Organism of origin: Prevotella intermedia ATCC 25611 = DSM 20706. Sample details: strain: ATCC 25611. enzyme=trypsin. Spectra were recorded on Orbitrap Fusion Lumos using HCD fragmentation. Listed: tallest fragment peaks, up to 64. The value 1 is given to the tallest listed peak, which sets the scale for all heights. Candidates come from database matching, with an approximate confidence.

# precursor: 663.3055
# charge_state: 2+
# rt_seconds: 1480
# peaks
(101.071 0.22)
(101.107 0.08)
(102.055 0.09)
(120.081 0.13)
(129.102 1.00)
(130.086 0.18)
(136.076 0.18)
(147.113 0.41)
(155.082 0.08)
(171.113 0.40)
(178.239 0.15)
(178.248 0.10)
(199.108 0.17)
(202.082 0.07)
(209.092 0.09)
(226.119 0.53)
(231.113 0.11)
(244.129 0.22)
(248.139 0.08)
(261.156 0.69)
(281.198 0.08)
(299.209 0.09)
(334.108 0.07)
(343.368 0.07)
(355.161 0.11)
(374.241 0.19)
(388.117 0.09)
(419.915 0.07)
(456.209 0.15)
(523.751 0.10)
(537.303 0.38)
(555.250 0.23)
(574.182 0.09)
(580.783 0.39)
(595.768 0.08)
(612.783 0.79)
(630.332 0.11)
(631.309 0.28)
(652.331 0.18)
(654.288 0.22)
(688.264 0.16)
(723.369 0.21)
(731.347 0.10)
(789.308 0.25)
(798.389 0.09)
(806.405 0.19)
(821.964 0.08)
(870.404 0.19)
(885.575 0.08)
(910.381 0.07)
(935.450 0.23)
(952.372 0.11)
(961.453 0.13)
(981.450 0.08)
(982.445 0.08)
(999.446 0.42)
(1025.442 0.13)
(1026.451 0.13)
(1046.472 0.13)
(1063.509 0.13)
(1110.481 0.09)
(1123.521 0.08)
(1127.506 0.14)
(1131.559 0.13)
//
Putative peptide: TPQEM[Oxidation]ADYLNK (almost certain, 99%)
Mass error: -0.4 ppm | Share of listed intensity explained: 75% | Cleavages seen: 10 of 10 | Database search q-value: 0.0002 | Protein match: Acetate kinase (ackA, A0A1P8JJ29) | Protein's organism: Prevotella intermedia | Neutral mass: 1324.596 Da
Assignments: {"y1 +K": 147.113, "y2 +N": 261.156, "y3 +L": 374.241, "y4 +Y": 537.303, "y5 +D": 652.331, "y6 +A": 723.369, "y7 +M[Oxidation]": 870.404, "y8 +E": 999.446, "y9 +Q": 1127.506, "y10++ +P": 612.783, "b2 +TP": 199.108, "b4 +QE": 456.209, "b7 +M[Oxidation]AD": 789.308, "b8 +Y": 952.372, "y1-H2O": 129.102, "y1-NH3": 130.086, "y2-NH3": 244.129, "y7-CH4SO": 806.405, "y8-CH4SO": 935.450, "y9-CH4SO": 1063.509, "y9-NH3": 1110.481, "y9-H2O++": 555.250, "y10-CH4SO++": 580.783, "a2": 171.113, "precursor-CH4SO++": 631.309, "internal PQ": 226.119, "internal M[Oxidation]AD": 334.108, "internal PQE": 355.161, "internal PQEM[Oxidation]AD": 688.264, "imm Q": 101.071, "imm K": 101.107, "imm E": 102.055, "imm Y": 136.076}